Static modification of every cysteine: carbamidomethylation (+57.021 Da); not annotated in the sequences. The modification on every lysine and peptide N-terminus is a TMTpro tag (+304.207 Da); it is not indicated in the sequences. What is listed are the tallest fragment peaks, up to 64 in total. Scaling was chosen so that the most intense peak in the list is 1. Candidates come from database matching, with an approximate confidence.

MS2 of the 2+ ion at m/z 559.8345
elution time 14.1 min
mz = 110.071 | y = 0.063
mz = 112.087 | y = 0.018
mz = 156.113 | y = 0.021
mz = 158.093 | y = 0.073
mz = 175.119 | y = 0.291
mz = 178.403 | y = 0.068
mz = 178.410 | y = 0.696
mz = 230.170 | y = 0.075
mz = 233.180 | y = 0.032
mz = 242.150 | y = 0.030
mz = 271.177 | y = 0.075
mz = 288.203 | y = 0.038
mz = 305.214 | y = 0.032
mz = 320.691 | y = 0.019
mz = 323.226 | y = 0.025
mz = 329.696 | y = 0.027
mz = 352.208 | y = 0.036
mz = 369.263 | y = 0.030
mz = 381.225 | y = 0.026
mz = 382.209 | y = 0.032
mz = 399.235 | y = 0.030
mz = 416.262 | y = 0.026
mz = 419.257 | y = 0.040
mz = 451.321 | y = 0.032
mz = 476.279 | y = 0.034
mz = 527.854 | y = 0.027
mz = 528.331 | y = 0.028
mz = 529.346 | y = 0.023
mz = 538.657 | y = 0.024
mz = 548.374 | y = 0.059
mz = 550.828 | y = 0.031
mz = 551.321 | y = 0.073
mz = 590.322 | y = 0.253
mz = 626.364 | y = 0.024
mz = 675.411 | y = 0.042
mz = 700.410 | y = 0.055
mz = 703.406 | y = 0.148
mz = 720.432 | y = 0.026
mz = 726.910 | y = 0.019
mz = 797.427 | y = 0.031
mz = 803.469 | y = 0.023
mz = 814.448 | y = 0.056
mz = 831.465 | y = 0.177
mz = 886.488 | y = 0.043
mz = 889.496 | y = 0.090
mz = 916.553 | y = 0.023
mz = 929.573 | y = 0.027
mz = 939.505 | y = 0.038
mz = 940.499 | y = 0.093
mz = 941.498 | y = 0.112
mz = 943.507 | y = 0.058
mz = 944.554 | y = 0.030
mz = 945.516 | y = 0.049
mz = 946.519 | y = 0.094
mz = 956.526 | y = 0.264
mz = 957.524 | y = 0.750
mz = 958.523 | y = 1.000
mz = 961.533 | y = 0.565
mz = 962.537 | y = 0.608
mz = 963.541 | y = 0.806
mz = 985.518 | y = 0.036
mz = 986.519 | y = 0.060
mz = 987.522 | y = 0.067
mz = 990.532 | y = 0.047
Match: NGNLQLR [0.99]
Elemental formula: C41[13C]7H84N14[15N]2O14; Calculated monoisotopic mass: 1117.6528 Da; Matched intensity: 20%; Backbone bonds with an ion: 6 of 6; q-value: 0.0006; Termini: one end was not made by the enzyme
Peak assignments: R-NH3 immonium at 112.087; y1-NH3 at 158.093; y1 at 175.119; y2-NH3 at 271.177; y2 at 288.203; cleaved tag at 305.214; y3-NH3 at 399.235; y3 at 416.262; b1 at 419.257; b2 at 476.279; y4 at 529.346; precursor-H2O 2+ at 550.828; precursor-NH3 2+ at 551.321; b3 at 590.322; y5-NH3 at 626.364; a4 at 675.411; y6 at 700.410; b4 at 703.406; a5 at 803.469; b5 at 831.465; a6 at 916.553; b6 at 944.554

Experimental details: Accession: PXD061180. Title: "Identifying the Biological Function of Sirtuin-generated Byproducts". The sample material stems from Homo sapiens. Experimental condition: strain: HCT116; material: cell lysate; extract: soluble fraction after 48-58 °C heat gradient; multiplexed treatments: water control, O-acetyl-ADP-ribose, ADP-ribose, nicotinamide, NAD, AMP (1 mM each). Proteolysis: trypsin. The mass spectrometer used was Orbitrap Fusion Lumos, with HCD as the fragmentation method.